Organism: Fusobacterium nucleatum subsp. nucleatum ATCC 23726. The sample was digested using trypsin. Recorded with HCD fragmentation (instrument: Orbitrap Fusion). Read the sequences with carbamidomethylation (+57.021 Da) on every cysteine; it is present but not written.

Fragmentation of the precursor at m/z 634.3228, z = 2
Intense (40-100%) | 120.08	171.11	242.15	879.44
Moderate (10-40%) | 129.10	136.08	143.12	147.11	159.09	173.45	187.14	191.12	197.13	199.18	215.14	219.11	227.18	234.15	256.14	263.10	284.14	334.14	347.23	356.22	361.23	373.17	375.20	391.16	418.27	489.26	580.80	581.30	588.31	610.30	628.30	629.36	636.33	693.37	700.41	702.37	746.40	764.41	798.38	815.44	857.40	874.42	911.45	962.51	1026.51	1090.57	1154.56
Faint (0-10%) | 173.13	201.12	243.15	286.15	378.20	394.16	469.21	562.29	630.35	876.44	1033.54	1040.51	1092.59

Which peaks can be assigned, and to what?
{"y1 +K": 147.11, "y2 +S": 234.15, "y3 +L": 347.23, "y4 +A": 418.27, "y6 +M[Oxidation]A": 636.33, "y7 +G": 693.37, "y8 +A": 764.41, "y9 +D": 879.44, "y10 +F": 1026.51, "y12 +GA": 1154.56, "b2 +IG": 171.11, "b3 +A": 242.15, "y1-H2O": 129.10, "y7-CH4SO": 629.36, "y8-CH4SO": 700.41, "y8-H2O": 746.40, "y9-CH4SO": 815.44, "y11-CH4SO": 1033.54, "a2": 143.12, "internal AFD": 334.14, "immonium F": 120.08}

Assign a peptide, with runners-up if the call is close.
IGAFDAGM[Oxidation]AALSK [99%]

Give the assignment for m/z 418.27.
Ion y4 is the peak at m/z 418.27: the last 4 residues (ALSK), charge 1+.

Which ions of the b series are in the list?
b2 and b3.

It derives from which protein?
C4-dicarboxylate anaerobic carrier (HMPREF0397_1069, D5RCY4), residues 139 to 151.

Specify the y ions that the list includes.
y1, y2, y3, y4, y6, y7, y8, y9, y10 and y12.